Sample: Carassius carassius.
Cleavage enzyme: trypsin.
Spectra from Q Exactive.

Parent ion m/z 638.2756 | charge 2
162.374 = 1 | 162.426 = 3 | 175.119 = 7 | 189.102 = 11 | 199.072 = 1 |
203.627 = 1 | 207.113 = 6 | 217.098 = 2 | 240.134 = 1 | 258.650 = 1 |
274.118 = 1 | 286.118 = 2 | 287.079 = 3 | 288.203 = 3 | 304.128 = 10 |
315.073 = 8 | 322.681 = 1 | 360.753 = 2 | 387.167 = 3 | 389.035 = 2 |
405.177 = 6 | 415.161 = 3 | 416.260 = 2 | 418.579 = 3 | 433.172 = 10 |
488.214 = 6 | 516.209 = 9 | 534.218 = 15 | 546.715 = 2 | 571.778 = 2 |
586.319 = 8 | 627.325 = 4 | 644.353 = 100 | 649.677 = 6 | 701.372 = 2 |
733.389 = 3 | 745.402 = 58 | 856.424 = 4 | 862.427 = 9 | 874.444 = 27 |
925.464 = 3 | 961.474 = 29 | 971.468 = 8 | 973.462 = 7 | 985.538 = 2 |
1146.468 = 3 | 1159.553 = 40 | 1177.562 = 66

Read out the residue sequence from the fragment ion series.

A neutral mass of 1274.537 Da follows from the precursor at m/z 638.2756 with charge 2+.

y series, reading in from the C-terminus, initial value water plus a proton (19.018):
y1 175.119: +156.101 = R
y2 288.203: +113.084 = L/I
y3 416.260: +128.057 = Q
y5 644.353: +228.093 = possibly D + L/I, or E + V, or M + P, or N + N
y6 745.402: +101.049 = T
y7 874.444: +129.042 = E
y8 961.474: +87.030 = S
What is left from the last y ion to MH+: 314.07 = an unresolved gap

Result: {314.07}SET{228.093}QLR, incomplete where a mass is shown. Each L may be isoleucine.

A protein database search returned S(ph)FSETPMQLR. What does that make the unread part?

314.07 = S(ph)F (calculated 314.067)
228.093 = PM (calculated 228.093)
The peptide's calculated mass is 1274.537 Da.

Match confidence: very high, 99%
Assigned peaks: 175.119 y1 | 217.098 b2-H3PO4 | 287.079 a2 | 288.203 y2 | 304.128 b3-H3PO4 | 315.073 b2 | 322.681 y5++ | 416.260 y3 | 433.172 b4-H3PO4 | 534.218 b5-H3PO4 | 627.325 y5-NH3 | 644.353 y5 | 745.402 y6 | 874.444 y7 | 961.474 y8